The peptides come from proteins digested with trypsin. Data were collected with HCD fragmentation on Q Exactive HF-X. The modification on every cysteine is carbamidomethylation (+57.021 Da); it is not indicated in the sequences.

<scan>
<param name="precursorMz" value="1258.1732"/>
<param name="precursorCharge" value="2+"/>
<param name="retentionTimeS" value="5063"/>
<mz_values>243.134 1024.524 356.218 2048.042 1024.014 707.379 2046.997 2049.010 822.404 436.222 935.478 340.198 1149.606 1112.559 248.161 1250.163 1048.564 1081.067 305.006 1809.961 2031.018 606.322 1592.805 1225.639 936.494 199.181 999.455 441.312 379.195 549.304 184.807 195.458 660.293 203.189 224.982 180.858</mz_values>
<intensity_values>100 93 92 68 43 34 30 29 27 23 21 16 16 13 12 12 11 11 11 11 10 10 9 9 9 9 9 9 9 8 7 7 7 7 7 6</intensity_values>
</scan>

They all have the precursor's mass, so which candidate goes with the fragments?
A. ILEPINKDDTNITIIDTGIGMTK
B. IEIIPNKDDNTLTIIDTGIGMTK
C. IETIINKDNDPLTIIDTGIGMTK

IEIIPNKDDNTLTIIDTGIGMTK, listed as B.

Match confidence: 99%
Fragment annotation:
b2: 243.134
y2: 248.161
internal-PNK: 340.198
b3: 356.218
y3: 379.195
y4: 436.222
y5: 549.304
y6: 606.322
y7: 707.379
y8: 822.404
y9: 935.478
y19++: 1024.014
y19++ isotope: 1024.524
y10: 1048.564
y11: 1149.606
y15: 1592.805
y19: 2046.997